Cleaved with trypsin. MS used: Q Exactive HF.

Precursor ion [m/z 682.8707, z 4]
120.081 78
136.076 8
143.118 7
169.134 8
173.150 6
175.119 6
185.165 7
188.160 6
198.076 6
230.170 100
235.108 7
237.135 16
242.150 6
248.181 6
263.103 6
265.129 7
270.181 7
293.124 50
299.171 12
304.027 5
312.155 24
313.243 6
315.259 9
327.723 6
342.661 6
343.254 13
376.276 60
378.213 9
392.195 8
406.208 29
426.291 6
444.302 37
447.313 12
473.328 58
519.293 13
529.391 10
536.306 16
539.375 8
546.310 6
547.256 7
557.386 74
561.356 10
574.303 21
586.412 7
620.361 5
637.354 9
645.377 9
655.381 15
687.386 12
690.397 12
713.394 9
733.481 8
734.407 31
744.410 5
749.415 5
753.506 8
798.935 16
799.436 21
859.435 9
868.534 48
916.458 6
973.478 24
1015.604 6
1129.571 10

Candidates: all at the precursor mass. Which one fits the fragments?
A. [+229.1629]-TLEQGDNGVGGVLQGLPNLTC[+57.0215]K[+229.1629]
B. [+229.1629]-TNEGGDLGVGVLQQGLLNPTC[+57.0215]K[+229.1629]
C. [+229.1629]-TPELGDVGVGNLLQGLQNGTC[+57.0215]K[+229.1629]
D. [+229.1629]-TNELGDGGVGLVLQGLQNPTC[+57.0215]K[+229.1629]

D; [+229.1629]-TNELGDGGVGLVLQGLQNPTC[+57.0215]K[+229.1629].

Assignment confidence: very strong, 99%
Explained peaks: 230.170 whole tag; 376.276 y1; 536.306 y2; 546.310 a3; 574.303 b3; 637.354 y3; 687.386 b4; 734.407 y4; 744.410 b5; 859.435 b6; 916.458 b7; 973.478 b8; 1129.571 b10